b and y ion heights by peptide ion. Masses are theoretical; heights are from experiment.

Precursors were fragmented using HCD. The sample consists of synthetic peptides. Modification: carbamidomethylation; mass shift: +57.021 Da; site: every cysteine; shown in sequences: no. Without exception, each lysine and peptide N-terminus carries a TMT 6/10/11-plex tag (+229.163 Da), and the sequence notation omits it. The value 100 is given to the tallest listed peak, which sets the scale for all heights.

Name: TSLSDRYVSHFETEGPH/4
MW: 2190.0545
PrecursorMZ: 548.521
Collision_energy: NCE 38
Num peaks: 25
156.077 100 y(1)
253.130 30 y(2)
310.151 28 y(3)
331.218 3 b(1)
418.250 9 b(2)
439.194 8 y(4)
445.251 19 b(6) 2+
459.244 9 b(10) 3+
477.209 2 y(8) 2+
508.267 5 b(11) 3+
526.782 9 b(7) 2+
531.334 6 b(3)
540.241 20 y(5)
551.281 12 b(12) 3+
576.317 14 b(8) 2+
618.366 2 b(4)
619.833 72 b(9) 2+
646.985 3 b(15) 3+
669.284 12 y(6)
688.362 56 b(10) 2+
733.393 13 b(5)
761.896 8 b(11) 2+
816.352 9 y(7)
826.418 4 b(12) 2+
1238.658 3 b(9)

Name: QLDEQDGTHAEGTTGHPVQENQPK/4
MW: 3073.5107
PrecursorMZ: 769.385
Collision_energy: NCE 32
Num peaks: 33
376.276 11 y(1)
473.328 100 y(2)
486.769 6 y(6) 2+
584.830 48 y(8) 2+
586.340 13 b(3)
601.387 14 y(3)
627.302 39 b(9) 2+
636.296 16 b(16) 3+
653.668 9 y(16) 3+
662.820 16 b(10) 2+
668.647 10 b(17) 3+
701.670 21 b(18) 3+
706.357 14 y(18) 3+
715.430 26 y(4)
727.341 13 b(11) 2+
744.356 17 b(19) 3+
744.700 21 y(19) 3+
755.852 10 b(12) 2+
787.370 18 b(20) 3+
811.428 12 y(13) 2+
825.384 15 b(21) 3+
844.473 28 y(5)
868.070 26 b(22) 3+
868.742 16 y(22) 3+
875.950 14 y(14) 2+
885.411 20 b(15) 2+
911.468 26 y(15) 2+
953.940 62 b(16) 2+
958.468 24 b(6)
972.531 37 y(6)
979.998 9 y(16) 2+
1116.537 19 b(8)
1168.652 16 y(8)

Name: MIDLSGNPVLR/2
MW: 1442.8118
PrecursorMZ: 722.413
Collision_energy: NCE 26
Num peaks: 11
175.119 43 y(1)
361.211 43 b(1)
474.295 29 b(2)
589.322 100 b(3)
702.406 14 b(4)
742.421 14 y(7)
855.505 86 y(8)
960.502 43 b(7)
970.532 29 y(9)
1083.616 43 y(10)
1269.707 14 b(10)

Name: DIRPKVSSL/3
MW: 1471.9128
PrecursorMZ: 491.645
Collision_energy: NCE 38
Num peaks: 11
132.102 4 y(1)
219.134 6 y(2)
306.166 1 y(3)
307.695 7 b(3) 2+
345.197 68 b(1)
430.276 4 y(6) 2+
458.281 9 b(2)
508.327 40 y(7) 2+
564.869 100 y(8) 2+
711.435 2 b(4)
859.545 10 y(6)